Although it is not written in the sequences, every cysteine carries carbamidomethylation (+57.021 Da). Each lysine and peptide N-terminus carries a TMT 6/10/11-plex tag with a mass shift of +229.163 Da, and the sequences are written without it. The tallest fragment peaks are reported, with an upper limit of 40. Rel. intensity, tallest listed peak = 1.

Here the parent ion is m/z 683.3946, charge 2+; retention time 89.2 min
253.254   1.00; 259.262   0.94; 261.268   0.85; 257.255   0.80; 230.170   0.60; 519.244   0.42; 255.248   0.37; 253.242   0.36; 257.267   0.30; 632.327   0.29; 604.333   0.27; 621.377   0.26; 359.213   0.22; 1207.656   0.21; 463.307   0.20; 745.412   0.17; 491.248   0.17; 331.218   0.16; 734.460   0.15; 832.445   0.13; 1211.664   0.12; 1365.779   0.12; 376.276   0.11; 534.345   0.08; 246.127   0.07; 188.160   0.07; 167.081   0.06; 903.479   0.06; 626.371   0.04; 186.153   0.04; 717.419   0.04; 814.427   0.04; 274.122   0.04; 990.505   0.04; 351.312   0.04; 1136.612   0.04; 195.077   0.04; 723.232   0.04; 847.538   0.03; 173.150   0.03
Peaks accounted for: 376.28: y1 +K; 463.31: y2 +S; 534.35: y3 +A; 621.38: y4 +S; 734.46: y5 +I; 847.54: y6 +I; 359.21: b1 +E; 519.24: b2 +C; 632.33: b3 +I; 745.41: b4 +I; 832.45: b5 +S; 903.48: b6 +A; 990.51: b7 +S; 814.43: b5-H2O; 331.22: a1; 491.25: a2; 604.33: a3; 717.42: a4; 1365.78: precursor; 230.17: tag ion
Shortlist: {"ECIISASK": 0.99}
Modifications: only the fixed ones | Error: +0.5 ppm | Residues whose order the peaks leave open: none

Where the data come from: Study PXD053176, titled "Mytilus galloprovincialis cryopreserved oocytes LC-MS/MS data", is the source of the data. Biological source: Mytilus galloprovincialis. Digested with trypsin. Instrument: LTQ Orbitrap Elite.